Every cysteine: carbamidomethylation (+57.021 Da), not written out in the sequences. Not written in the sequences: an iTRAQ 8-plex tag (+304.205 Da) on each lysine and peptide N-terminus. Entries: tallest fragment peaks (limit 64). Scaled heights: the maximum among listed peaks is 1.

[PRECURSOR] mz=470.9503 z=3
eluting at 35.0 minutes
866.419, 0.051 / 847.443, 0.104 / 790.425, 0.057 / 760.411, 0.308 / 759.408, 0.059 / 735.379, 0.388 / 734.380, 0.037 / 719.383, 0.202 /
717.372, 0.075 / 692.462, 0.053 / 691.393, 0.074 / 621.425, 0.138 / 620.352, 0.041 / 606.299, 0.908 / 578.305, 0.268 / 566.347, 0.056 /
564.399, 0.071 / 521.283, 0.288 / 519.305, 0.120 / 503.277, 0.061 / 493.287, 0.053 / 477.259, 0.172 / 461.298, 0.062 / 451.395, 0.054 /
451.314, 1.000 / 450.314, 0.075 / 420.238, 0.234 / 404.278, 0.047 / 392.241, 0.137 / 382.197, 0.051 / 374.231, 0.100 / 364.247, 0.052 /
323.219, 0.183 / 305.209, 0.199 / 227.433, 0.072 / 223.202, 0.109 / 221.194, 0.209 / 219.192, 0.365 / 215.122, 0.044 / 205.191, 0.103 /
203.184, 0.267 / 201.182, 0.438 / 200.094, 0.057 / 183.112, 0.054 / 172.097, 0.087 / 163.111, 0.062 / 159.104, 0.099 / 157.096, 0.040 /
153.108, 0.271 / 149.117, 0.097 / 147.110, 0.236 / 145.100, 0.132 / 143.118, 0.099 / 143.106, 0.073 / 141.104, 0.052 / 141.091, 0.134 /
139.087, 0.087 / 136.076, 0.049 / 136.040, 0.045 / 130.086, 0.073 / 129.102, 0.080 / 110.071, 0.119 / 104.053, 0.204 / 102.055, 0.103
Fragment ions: 451.314 (y1 +K), 564.399 (y2 +L), 621.425 (y3 +G), 692.462 (y4 +A), 420.238 (b1 +D), 477.259 (b2 +G), 606.299 (b3 +E), 719.383 (b4 +L), 790.425 (b5 +A), 847.443 (b6 +G), 392.241 (a1), 578.305 (a3), 691.393 (a4), 102.055 (Imm-E), 305.209 (cleaved tag)
Match: DGELAGLK - high, 99%
Calculated monoisotopic mass: 1409.8340 Da | Explained intensity: 39% | Measured neutral mass: 1409.829 Da | Order not shown by the fragments: none

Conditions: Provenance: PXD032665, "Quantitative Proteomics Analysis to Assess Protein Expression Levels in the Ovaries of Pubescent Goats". The analysed material came from Capra hircus. Sample conditions: strain: Anhui white goat; material: ovary; itraq mix: prepubertal and pubertal ovaries. Digestion: trypsin. The measurements were made on Q Exactive HF.